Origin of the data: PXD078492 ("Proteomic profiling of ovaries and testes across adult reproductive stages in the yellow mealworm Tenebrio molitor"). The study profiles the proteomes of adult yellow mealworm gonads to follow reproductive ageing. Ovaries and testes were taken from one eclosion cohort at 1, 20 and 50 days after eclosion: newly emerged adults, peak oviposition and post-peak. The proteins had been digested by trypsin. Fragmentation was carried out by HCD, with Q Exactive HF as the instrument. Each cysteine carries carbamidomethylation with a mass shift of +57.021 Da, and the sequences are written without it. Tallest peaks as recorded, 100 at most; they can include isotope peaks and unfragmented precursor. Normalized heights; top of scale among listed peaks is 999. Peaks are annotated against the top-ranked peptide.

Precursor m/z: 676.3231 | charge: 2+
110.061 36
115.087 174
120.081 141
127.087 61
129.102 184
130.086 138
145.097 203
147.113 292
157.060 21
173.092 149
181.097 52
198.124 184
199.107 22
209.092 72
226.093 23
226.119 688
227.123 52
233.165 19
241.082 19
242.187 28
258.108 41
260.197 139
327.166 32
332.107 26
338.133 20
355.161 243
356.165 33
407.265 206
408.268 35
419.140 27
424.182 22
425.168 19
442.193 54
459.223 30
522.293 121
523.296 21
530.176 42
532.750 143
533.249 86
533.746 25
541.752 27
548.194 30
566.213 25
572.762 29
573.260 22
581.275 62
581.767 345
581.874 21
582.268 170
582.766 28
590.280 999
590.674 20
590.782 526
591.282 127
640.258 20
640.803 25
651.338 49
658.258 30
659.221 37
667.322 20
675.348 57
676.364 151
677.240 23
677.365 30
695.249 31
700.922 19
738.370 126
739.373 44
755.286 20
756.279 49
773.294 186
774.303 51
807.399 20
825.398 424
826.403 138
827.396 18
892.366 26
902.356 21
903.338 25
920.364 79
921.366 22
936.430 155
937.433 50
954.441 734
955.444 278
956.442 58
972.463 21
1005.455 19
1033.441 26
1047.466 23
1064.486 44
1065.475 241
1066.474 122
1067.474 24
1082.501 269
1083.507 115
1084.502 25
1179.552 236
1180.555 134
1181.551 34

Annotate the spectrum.
147.113 → y1 +K
260.197 → y2 +L
407.265 → y3 +F
522.293 → y4 +D
651.338 → y5 +E
738.370 → y6 +S
825.398 → y7 +S
954.441 → y8 +E
1082.501 → y9 +Q
541.752 → y9 2+
1179.552 → y10 +P
590.280 → y10 2+
640.803 → y11 2+ +T
173.092 → b2 +AT
129.102 → y1-H2O
130.086 → y1-NH3
242.187 → y2-H2O
936.430 → y8-H2O
1064.486 → y9-H2O
1065.475 → y9-NH3
532.750 → y9-H2O 2+
581.275 → y10-H2O 2+
581.767 → y10-NH3 2+
145.097 → a2
667.322 → precursor-H2O 2+
181.097 → int TP-H2O
198.124 → int PQ-CO
199.107 → int TP
226.119 → int PQ
258.108 → int QE
327.166 → int TPQ
332.107 → int SED
355.161 → int PQE
419.140 → int SSED
442.193 → int PQES
120.081 → Imm-F
227.123 → int PQ isotope
356.165 → int PQE isotope
408.268 → y3 isotope
523.296 → y4 isotope
533.249 → y9-H2O 2+ isotope
533.746 → y9-H2O 2+ 2nd isotope
582.268 → y10-NH3 2+ isotope
582.766 → y10-NH3 2+ 2nd isotope
590.782 → y10 2+ isotope
591.282 → y10 2+ 2nd isotope
739.373 → y6 isotope
826.403 → y7 isotope
937.433 → y8-H2O isotope
955.444 → y8 isotope
956.442 → y8 2nd isotope
1066.474 → y9-NH3 isotope
1067.474 → y9-NH3 2nd isotope
1083.507 → y9 isotope
1084.502 → y9 2nd isotope
1180.555 → y10 isotope
1181.551 → y10 2nd isotope

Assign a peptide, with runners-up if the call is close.
- ATPQESSEDFLK (confidence 99%)

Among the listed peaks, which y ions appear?
y1, y2, y3, y4, y5, y6, y7, y8, y9, y10 and y11.

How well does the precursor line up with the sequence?
The mass error is +1.0 ppm, as the calculated m/z is 676.3224.